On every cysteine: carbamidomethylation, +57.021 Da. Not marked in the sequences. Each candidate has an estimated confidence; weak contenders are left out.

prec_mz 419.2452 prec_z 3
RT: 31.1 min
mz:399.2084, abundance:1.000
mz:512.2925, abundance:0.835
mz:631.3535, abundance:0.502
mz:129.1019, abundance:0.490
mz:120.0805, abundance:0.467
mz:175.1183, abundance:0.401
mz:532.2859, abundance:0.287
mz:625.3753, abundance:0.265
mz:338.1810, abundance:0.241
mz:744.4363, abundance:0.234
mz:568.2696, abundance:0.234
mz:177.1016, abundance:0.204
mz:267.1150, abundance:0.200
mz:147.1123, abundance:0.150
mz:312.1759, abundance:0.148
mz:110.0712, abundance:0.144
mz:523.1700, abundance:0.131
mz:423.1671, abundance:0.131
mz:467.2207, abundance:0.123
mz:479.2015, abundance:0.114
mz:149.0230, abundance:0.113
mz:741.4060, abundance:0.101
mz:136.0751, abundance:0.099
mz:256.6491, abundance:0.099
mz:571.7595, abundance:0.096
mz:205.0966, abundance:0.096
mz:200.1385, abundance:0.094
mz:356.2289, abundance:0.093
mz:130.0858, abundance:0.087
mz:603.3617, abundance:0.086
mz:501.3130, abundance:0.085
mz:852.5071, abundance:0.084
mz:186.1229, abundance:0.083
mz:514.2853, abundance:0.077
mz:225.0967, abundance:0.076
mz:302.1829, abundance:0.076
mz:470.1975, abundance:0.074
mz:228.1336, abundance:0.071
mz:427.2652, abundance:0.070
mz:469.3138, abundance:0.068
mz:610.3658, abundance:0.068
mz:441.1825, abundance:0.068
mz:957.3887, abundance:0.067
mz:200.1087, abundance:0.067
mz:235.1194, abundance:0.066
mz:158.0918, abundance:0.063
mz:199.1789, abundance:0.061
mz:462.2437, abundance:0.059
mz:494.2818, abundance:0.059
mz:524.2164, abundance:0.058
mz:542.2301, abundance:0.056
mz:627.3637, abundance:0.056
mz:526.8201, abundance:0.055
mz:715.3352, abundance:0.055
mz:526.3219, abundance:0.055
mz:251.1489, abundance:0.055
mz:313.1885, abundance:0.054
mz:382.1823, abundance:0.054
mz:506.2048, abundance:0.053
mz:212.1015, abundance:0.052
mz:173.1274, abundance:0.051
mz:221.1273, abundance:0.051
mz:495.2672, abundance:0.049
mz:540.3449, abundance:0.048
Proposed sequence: GFAKGAVLLSHR (99%)
Theoretical neutral mass: 1254.7197 Da | Error: -4.7 ppm | Bond coverage: 8 of 11 | Protein: Zinc finger protein 324B (ZNF324B, Q6AW86)
What each peak is: imm(H) (110.07) | imm(F) (120.08) | y1-NH3 (158.09) | y1 (175.12) | a2 (177.10) | KG internal (186.12) | y3++ (200.11) | AK internal (200.14) | b2 (205.10) | SH internal (225.10) | GAV internal (228.13) | y4++ (256.65) | y2 (312.18) | y5++ (313.19) | LSH internal (338.18) | KGAV internal (356.23) | y3-NH3 (382.18) | y3 (399.21) | y4-H2O (494.28) | y4-NH3 (495.27) | y4 (512.29) | y10++ (526.32) | y10++ iso1 (526.82) | b6 (532.29) | a7 (603.36) | y5 (625.38) | b7 (631.35) | b8 (744.44) | y8 (852.51)

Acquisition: The biological source of the sample is Homo sapiens. Digestion protease: trypsin. Fragmentation mode: HCD.